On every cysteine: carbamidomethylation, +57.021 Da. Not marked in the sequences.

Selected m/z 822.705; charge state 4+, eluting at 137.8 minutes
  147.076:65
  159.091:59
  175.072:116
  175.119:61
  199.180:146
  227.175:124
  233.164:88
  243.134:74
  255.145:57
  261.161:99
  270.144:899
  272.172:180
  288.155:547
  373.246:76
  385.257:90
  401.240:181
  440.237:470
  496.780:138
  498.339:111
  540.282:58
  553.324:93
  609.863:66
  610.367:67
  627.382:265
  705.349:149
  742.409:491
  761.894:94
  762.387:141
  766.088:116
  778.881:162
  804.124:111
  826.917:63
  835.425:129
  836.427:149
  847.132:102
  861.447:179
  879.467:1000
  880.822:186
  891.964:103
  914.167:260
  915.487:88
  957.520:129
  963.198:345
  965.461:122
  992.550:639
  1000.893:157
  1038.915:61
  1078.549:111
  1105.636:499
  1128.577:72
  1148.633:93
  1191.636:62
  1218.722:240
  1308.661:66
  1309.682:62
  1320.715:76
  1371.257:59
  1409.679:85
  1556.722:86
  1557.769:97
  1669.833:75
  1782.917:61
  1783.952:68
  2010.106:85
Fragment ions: y(1) +R 175.119, y(2) +P 272.172, y(3) +L 385.257, y(4) +I 498.339, y(5) +E 627.382, y(6) +D 742.409, y(7) +H 879.467, y(7)²⁺ 440.237, y(8) +I 992.550, y(8)²⁺ 496.780, y(9) +L 1105.636, y(9)²⁺ 553.324, y(10) +L 1218.722, y(10)²⁺ 609.863, y(20)³⁺ 766.088, y(24)³⁺ 914.167, y(25)³⁺ +F 963.198, y(26)³⁺ +L 1000.893, b(2) +SS 175.072, b(3) +L 288.155, b(4) +L 401.240, b(21)²⁺ 1148.633, y(2)-NH3 255.145, b(3)-H2O 270.144, a(2) 147.076, a(4) 373.246, LL-CO internal 199.180, LL internal 227.175, LF-CO internal 233.164, EL internal 243.134, LF internal 261.161, y(10)²⁺ isotope 610.367
First choice: SSLLFTTELPRPADLGEELLLIHDEILPR (0.99)
Formula: C149H243N37O46
Cleavages seen: 15 of 28
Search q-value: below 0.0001
Observed mass: 3286.791 Da
Stretches of unproven order: T6-L9, P10-L19

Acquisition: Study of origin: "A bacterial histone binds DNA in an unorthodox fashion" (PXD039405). The sample: organism: Bdellovibrio bacteriovorus; material: cells; extract: whole cell extract; method: Q Exactive, HCD, 120 min gradient. Proteins were digested with trypsin. Spectra were acquired by HCD fragmentation.